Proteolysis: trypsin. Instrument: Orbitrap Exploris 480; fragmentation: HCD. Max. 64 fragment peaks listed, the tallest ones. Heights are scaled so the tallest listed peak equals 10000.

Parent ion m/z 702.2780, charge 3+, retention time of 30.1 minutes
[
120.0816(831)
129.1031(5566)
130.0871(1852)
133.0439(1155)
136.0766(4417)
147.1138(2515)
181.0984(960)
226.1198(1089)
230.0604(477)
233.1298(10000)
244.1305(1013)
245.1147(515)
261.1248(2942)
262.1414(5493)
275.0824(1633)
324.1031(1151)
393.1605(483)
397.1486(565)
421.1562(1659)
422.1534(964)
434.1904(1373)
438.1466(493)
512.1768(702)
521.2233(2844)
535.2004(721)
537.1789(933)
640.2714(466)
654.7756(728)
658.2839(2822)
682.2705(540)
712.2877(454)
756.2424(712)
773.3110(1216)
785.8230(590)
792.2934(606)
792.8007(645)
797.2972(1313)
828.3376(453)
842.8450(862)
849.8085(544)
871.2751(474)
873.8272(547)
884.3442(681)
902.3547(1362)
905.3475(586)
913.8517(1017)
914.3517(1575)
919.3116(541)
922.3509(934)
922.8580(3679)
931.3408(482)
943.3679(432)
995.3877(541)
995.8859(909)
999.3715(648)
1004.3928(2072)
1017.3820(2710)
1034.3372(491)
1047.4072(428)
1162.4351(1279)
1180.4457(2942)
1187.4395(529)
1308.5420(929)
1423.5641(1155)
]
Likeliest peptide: PYC[+57.0215]NFDKYDEDHSGDDK (0.99)
Monoisotopic mass: 2103.8116 Da
Matched intensity: 87%
Cleavages seen: 15 of 16
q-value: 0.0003
Precursor neutral mass: 2103.812 Da
Marked peaks:
233.1298,a2
129.1031,y1-18
262.1414,y2
136.0766,immonium Y
922.8580,y15^2+
261.1248,b2
1180.4457,y10
521.2233,y5
658.2839,y6
1017.3820,y9
147.1138,y1
1004.3928,y16^2+
130.0871,y1-17
421.1562,b3
275.0824,internal C[+57.0215]N
914.3517,y15-17^2+
434.1904,y4
902.3547,y8
797.2972,b6
1162.4351,y10-18
773.3110,y7
133.0439,immonium C(cam)
1423.5641,y12
324.1031,internal YC[+57.0215]
244.1305,y2-18
422.1534,internal C[+57.0215]NF
922.3509,b15^2+
537.1789,internal C[+57.0215]NFD
1308.5420,y11
995.8859,y16-17^2+
842.8450,y14^2+
120.0816,immonium F
654.7756,y11^2+
535.2004,b4
884.3442,y8-18
999.3715,y9-18
785.8230,y13^2+
397.1486,internal DHSG
995.3877,y16-18^2+
682.2705,b5
245.1147,y2-17
438.1466,internal YC[+57.0215]N
393.1605,a3
640.2714,y6-18
712.2877,y12^2+